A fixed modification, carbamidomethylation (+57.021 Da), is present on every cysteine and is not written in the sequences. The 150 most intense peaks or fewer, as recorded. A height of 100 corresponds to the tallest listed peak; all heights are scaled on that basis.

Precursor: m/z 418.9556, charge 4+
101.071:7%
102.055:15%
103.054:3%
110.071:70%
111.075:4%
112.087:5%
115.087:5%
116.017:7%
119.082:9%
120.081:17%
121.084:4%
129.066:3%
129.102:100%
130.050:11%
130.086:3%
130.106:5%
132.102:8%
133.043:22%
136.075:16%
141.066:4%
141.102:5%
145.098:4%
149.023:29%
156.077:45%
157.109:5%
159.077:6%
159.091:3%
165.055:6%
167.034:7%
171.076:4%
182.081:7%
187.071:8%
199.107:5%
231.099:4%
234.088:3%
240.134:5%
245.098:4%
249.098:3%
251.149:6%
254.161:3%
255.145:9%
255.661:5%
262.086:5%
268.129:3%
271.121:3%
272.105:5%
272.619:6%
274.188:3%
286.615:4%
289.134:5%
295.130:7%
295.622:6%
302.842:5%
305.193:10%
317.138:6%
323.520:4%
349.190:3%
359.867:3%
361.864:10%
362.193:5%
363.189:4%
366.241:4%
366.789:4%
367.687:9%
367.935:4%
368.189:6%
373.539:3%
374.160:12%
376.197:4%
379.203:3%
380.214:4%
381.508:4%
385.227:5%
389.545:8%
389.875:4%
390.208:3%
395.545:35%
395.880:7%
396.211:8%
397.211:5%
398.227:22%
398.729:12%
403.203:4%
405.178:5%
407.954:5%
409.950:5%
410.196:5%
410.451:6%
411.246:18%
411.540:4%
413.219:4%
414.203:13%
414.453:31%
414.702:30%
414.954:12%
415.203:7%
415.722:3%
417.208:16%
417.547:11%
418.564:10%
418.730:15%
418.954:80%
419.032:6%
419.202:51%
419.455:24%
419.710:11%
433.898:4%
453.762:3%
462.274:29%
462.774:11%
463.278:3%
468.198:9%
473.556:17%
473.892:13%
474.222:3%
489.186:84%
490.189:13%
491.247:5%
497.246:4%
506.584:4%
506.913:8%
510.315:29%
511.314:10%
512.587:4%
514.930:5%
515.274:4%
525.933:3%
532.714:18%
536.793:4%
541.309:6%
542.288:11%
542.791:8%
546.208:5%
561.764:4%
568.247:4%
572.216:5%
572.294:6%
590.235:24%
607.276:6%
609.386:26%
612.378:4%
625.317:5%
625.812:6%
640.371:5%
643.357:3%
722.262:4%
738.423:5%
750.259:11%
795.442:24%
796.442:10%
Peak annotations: y1 at 156.077, y2 at 255.145, y3 at 411.246, y4 at 510.315, y4++ at 255.661, y5 at 609.386, y5++ at 305.193, y6 at 738.423, y7 at 795.442, y7++ at 398.227, y8++ at 462.274, y9++ at 542.288, y9+++ at 361.864, y10+++ at 395.545, b2 at 317.138, b3 at 374.160, b4 at 489.186, b4++ at 245.098, b5 at 590.235, b5++ at 295.622, b6 at 750.259, b8++ at 468.198, b9++ at 532.714, b12+++ at 473.556, b13+++ at 506.584, y8-NH3++ at 453.762, b5-H2O at 572.216, b5-H2O++ at 286.615, precursor-H2O++++ at 414.453, precursor-NH3++++ at 414.702, precursor++++ at 418.954, internal-GE-CO at 159.077, internal-GE at 187.071, internal-TC at 262.086, internal-CK at 289.134, immonium E at 102.055, immonium H at 110.071, immonium R-NH3 at 112.087, immonium C(cam) at 133.043, immonium H isotope at 111.075, y10+++ isotope at 395.880, y10+++ 2nd isotope at 396.211, y7++ isotope at 398.729, precursor-NH3++++ isotope at 414.954, precursor-NH3++++ 2nd isotope at 415.203, precursor++++ isotope at 419.202, precursor++++ 2nd isotope at 419.455, y8++ isotope at 462.774, y8++ 2nd isotope at 463.278, b12+++ isotope at 473.892, b12+++ 2nd isotope at 474.222, b4 isotope at 490.189, y4 isotope at 511.314, y9++ isotope at 542.791, y7 isotope at 796.442
Sequences that fit: {"RCGDTCKGEVVRVH": 0.99}
Formula: C66H113N25O22S2
Share of listed intensity explained: 60%
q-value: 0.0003
Protein's organism: Homo sapiens
Observed mass: 1671.793 Da
Residues whose order the peaks leave open: R1-C2

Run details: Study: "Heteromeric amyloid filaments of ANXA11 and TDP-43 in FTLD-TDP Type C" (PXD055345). The sample was sourced from Homo sapiens. Recorded for this sample: material: prefrontal cortex, sarkosyl-insoluble filament extract; clinical group: FTLD-TDP type C; extract: sarkosyl-insoluble, chymotrypsin digest; fraction: 1. Proteolysis: chymotrypsin. Which instrument and fragmentation? Q Exactive Plus and HCD.